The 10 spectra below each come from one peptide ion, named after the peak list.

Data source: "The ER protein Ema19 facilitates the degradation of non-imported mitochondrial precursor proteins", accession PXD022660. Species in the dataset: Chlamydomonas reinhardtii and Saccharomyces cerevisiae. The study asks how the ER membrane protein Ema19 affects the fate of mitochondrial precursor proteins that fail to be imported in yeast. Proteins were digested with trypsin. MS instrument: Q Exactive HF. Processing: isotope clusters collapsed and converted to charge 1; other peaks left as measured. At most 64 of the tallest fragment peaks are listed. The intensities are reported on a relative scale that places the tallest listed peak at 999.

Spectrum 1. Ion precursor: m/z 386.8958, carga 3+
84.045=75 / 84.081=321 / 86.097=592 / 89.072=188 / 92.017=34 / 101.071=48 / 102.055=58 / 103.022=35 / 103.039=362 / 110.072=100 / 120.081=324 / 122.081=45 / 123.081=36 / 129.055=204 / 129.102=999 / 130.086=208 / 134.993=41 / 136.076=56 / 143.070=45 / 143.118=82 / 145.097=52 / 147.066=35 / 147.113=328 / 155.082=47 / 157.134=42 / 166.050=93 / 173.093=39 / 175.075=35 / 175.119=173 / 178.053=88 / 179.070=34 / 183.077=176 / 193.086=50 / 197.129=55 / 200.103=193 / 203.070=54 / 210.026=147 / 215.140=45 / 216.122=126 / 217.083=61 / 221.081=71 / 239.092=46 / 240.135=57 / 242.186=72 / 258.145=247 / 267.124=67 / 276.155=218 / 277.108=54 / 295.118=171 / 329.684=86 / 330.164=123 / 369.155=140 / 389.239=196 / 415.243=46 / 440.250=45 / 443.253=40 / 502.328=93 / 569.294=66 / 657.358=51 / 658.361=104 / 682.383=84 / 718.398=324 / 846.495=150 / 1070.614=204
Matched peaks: y1 +K = 147.113, y2 +E = 276.155, y3 +I = 389.239, y4 +I = 502.328, y6 +SE = 718.398, y7 +K = 846.495, b2 +AQ = 200.103, b6 = 657.358, y1-18 = 129.102, y1-17 = 130.086, y2-18 = 258.145, y9-17 = 1070.614, b2-17 = 183.077, int. SEI = 330.164, int. SEII = 443.253, imm(E-18) = 84.045, imm(K-17) = 84.081, imm(L/I) = 86.097, imm(Q) = 101.071, imm(E) = 102.055
ID: AQLKSEIIEK, 99%
Calculated monoisotopic mass: 1157.6656 Da
From protein: S-adenosylmethionine synthase 1 (SAM1, P10659)
Observed mass: 1157.666 Da

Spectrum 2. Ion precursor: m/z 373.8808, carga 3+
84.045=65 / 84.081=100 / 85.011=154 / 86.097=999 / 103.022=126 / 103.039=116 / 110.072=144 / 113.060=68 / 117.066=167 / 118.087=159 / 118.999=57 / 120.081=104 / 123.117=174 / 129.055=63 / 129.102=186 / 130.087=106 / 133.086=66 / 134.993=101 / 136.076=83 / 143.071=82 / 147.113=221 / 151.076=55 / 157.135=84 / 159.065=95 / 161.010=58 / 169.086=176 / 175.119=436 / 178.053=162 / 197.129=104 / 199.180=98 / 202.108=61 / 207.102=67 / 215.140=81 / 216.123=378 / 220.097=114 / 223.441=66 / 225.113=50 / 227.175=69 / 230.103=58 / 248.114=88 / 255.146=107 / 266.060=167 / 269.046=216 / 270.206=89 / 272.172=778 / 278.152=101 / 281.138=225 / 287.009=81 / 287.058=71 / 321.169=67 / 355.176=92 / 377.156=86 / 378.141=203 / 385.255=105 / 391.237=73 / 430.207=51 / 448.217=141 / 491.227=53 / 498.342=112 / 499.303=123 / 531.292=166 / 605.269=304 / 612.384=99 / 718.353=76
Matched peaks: y1 +R = 175.119, y2 +P = 272.172, y3 +L = 385.255, y4 +L = 498.342, y5 +N = 612.384, y2-17 = 255.146, b3-18 = 377.156, b3-17 = 378.141, b4-17 = 491.227, b5-17 = 605.269, b6-17 = 718.353, imm(E-18) = 84.045, imm(L/I) = 86.097, imm(H) = 110.072
ID: QEHLNLLPR, 99%
Calculated monoisotopic mass: 1118.6196 Da
From protein: Protein SLA2 (SLA2, P33338)
Observed mass: 1118.621 Da

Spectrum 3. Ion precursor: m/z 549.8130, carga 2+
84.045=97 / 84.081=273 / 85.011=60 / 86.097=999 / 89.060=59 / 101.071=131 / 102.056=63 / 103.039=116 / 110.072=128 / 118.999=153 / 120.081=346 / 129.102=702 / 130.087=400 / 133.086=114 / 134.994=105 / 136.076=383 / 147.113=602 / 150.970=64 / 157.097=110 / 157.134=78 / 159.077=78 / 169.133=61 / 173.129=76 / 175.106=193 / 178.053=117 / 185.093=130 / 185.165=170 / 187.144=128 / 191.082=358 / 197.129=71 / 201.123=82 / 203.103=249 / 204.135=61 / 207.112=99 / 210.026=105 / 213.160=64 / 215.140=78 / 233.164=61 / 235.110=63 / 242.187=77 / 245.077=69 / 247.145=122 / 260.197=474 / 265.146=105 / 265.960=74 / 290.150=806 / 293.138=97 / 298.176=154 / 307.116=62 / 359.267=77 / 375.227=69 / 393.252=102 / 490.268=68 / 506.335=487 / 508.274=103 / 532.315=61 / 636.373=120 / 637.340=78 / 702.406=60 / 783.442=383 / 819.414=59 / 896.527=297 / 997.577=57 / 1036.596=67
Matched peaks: y1 +K = 147.113, y3 +FV = 393.252, y4 +D = 508.274, y5 +K = 636.373, y6 +F = 783.442, y7 +I = 896.527, y8 +T = 997.577, b2 +TT = 203.103, y1-18 = 129.102, y1-17 = 130.087, y4-18 = 490.268, b2-18 = 185.093, b3-18 = 298.176, a2 = 175.106, imm(K-17) = 84.081, imm(L/I) = 86.097, imm(F) = 120.081
ID: TTIFKDFVK, 99%
Calculated monoisotopic mass: 1097.6121 Da
From protein: Glycogen phosphorylase (GPH1, P06738)
Observed mass: 1097.611 Da

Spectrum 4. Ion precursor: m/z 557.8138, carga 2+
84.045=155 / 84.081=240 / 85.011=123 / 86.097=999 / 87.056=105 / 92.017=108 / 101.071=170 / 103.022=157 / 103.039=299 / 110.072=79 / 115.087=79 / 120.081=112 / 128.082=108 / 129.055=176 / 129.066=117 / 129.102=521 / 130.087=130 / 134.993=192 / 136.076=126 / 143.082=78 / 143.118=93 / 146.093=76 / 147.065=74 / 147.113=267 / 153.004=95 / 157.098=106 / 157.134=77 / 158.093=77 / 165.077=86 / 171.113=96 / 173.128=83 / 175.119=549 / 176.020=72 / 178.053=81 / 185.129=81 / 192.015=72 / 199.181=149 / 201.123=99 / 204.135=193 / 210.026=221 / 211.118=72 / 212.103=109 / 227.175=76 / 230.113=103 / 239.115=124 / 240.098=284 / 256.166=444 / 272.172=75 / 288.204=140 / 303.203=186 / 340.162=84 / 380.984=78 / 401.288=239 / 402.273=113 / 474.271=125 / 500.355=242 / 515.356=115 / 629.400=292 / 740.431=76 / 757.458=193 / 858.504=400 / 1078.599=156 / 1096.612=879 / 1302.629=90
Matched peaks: y1 +R = 175.119, y2 +L = 288.204, y3 +L = 401.288, y4 +V = 500.355, y5 +E = 629.400, y6 +Q = 757.458, y7 +T = 858.504, y1-17 = 158.093, y6-17 = 740.431, b2-18 = 239.115, b2-17 = 240.098, b3-18 = 340.162, a1 = 101.071, imm(E-18) = 84.045, imm(L/I) = 86.097
ID: QQTQEVLLR, 99%
Calculated monoisotopic mass: 1113.6142 Da
From protein: Uncharacterized vacuolar membrane protein YNL115C (YNL115C, P53925)
Observed mass: 1113.613 Da

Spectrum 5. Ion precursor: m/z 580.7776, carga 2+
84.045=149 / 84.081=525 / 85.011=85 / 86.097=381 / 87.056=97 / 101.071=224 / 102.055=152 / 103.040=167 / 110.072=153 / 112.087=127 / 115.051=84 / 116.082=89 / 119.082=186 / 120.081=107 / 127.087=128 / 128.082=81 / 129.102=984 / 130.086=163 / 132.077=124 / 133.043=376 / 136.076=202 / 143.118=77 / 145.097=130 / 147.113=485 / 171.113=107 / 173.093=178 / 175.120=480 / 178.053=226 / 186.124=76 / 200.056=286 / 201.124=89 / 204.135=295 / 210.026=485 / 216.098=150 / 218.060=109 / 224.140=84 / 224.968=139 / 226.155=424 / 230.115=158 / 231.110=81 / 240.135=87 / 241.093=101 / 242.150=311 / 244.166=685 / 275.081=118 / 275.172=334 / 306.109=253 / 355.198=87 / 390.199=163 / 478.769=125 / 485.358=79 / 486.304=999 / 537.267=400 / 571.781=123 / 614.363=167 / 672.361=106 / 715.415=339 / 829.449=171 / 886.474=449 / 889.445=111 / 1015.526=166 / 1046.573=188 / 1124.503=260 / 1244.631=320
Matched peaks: y1 +R = 175.120, y4 +PTI = 486.304, y5 +Q = 614.363, y6 +T = 715.415, y7 +N = 829.449, y8 +G = 886.474, b2 +GG = 115.051, b3 +C[Carbamidomethyl] = 275.081, a2 = 87.056, imm(Q-17) = 84.045, imm(L/I) = 86.097, imm(Q) = 101.071, imm(R-17) = 112.087, imm(C(cam)) = 133.043
ID: GGC[Carbamidomethyl]GNTQPTIR, 99%
Calculated monoisotopic mass: 1159.5404 Da
From protein: DNA-directed RNA polymerase II subunit RPB1 (RPO21, P04050)
Observed mass: 1159.541 Da

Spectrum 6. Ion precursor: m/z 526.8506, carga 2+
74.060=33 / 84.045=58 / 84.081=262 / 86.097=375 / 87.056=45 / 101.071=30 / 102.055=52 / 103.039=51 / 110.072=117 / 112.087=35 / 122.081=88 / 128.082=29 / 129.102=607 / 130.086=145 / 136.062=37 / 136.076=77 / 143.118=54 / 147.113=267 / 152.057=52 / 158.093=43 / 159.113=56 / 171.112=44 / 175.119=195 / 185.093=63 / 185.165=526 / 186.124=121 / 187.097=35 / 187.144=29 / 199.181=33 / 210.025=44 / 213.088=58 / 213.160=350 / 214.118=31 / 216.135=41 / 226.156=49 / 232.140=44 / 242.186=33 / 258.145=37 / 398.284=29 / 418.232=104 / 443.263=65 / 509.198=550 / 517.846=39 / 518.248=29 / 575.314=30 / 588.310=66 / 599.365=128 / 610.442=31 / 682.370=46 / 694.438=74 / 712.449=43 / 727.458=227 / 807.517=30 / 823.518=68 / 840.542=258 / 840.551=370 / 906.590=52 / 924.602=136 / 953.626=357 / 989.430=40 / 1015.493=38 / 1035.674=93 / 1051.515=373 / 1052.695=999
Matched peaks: y1 +K = 147.113, y4 +PAQ = 443.263, y5 +R = 599.365, y6 +K = 727.458, y7 +L = 840.542, y8 +L = 953.626, b2 +VL = 213.160, b5 +LKR = 610.442, b8 +PAQ = 906.590, y1-18 = 129.102, y1-17 = 130.086, y2-17 = 258.145, y7-17 = 823.518, a2 = 185.165, precursor-18^2 = 517.846, precursor = 1052.695, imm(Q-17) = 84.045, imm(K-17) = 84.081, imm(L/I) = 86.097, imm(Q) = 101.071, imm(R-17) = 112.087
ID: VLLKRPAQK, 99%
Calculated monoisotopic mass: 1051.6866 Da
From protein: 5'-3' exoribonuclease 1 (XRN1, P22147)
Observed mass: 1051.687 Da

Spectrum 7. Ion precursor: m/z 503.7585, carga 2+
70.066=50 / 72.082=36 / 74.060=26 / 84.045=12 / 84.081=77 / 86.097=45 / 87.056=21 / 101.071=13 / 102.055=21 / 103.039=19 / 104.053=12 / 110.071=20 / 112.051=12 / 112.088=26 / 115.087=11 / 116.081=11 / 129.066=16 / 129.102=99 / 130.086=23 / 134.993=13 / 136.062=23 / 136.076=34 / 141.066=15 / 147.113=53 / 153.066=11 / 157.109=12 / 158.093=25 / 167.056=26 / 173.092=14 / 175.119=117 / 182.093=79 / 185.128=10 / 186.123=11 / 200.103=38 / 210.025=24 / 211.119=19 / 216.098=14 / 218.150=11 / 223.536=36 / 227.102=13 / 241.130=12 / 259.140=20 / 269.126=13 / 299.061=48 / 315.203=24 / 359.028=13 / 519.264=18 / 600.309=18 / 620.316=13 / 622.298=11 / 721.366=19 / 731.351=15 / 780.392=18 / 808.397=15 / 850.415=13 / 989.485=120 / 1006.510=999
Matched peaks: y1 +R = 175.119, y6 = 622.298, y7 +V = 721.366, y8 +E = 850.415, b6 = 600.309, b7 +M = 731.351, y1-18 = 157.109, y1-17 = 158.093, y2-17 = 259.140, b2-17 = 269.126, precursor = 1006.510, imm(V) = 72.082, imm(T) = 74.060, imm(E-18) = 84.045, imm(E) = 102.055, imm(M) = 104.053, imm(R-17) = 112.088
ID: REVGASMTR, 90%
Calculated monoisotopic mass: 1005.5026 Da
From protein: Glutamine--fructose-6-phosphate aminotransferase [isomerizing] (GFA1, P14742)
Observed mass: 1005.502 Da

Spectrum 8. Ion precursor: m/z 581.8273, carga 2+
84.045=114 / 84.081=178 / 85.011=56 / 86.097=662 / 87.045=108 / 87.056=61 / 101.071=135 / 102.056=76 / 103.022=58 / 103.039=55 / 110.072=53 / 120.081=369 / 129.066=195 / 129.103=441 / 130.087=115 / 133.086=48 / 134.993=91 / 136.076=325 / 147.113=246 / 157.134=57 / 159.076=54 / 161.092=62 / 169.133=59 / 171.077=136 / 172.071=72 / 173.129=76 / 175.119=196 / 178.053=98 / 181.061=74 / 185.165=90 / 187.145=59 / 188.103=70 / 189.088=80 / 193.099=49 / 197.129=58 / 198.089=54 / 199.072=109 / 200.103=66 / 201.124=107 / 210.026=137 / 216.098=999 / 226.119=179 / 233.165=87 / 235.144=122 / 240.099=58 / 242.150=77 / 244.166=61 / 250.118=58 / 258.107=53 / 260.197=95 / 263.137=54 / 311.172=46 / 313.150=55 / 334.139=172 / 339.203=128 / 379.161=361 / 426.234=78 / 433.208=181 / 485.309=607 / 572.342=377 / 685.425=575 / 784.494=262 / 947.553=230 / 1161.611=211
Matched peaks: y1 +K = 147.113, y2 +L = 260.197, y4 +PQ = 485.309, y5 +S = 572.342, y6 +L = 685.425, y7 +V = 784.494, y8 +Y = 947.553, b2 +TN = 216.098, b3 +Y = 379.161, y1-18 = 129.103, y1-17 = 130.087, b2-18 = 198.089, b2-17 = 199.072, a2 = 188.103, int. LS-28 = 173.129, int. LS = 201.124, int. PQ = 226.119, int. YV-28 = 235.144, int. QL = 242.150, int. YV = 263.137, int. SPQ = 313.150, int. PQL = 339.203, int. LSPQ = 426.234, imm(Q-17) = 84.045, imm(K-17) = 84.081, imm(L/I) = 86.097, imm(N) = 87.056, imm(Q) = 101.071, imm(Y) = 136.076
ID: TNYVLSPQLK, 99%
Calculated monoisotopic mass: 1161.6394 Da
From protein: Small ribosomal subunit protein mS45 (MRPS35, P53292)
Observed mass: 1161.640 Da

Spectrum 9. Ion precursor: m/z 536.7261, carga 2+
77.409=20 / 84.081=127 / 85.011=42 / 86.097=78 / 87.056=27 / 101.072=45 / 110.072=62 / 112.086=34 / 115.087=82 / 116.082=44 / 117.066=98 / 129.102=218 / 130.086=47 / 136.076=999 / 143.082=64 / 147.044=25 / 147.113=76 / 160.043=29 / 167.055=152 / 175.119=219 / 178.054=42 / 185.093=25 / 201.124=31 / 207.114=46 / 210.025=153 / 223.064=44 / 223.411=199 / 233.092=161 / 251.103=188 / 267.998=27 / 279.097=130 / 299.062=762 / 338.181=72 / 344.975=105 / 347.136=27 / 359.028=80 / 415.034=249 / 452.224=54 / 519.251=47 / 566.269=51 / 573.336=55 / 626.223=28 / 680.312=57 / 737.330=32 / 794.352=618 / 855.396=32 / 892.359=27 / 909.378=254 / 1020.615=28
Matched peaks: y1 +R = 175.119, y2 +Y = 338.181, y3 +N = 452.224, y4 +N = 566.269, y5 +N = 680.312, y6 +G = 737.330, y7 +G = 794.352, y8 +D = 909.378, b2 +YD = 279.097, y8-17 = 892.359, a2 = 251.103, imm(N) = 87.056, imm(R-17) = 112.086, imm(Y) = 136.076
ID: YDGGNNNYR, 99%
Calculated monoisotopic mass: 1071.4370 Da
From protein: 5'-3' exoribonuclease 2 (RAT1, Q02792)
Observed mass: 1071.438 Da

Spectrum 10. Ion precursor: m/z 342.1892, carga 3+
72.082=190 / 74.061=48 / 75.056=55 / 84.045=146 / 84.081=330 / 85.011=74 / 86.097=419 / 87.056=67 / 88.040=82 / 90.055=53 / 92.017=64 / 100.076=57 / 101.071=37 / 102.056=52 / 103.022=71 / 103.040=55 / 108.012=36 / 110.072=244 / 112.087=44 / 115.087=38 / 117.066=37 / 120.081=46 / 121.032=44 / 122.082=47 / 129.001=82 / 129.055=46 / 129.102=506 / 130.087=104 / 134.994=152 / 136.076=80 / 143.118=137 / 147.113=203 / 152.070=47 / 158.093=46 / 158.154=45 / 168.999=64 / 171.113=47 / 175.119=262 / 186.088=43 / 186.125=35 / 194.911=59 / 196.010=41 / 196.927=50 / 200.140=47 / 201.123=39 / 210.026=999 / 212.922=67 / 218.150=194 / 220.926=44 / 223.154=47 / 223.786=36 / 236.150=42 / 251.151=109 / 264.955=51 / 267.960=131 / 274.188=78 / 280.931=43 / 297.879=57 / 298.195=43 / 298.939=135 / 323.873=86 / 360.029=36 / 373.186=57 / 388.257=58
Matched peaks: y1 +K = 147.113, y1^2 = 74.061, y2 +A = 218.150, y4 +GI = 388.257, b2 +GL = 171.113, y1-18 = 129.102, y1-17 = 130.087, y2-18 = 200.140, y2-17 = 201.123, a2 = 143.118, imm(Q-17) = 84.045, imm(K-17) = 84.081, imm(L/I) = 86.097, imm(N) = 87.056, imm(Q) = 101.071, imm(H) = 110.072
ID: GLHSQNGIAK, 90%
Calculated monoisotopic mass: 1023.5461 Da
From protein: Endonuclease NBR9 (NBR9, Q08954)
Observed mass: 1023.546 Da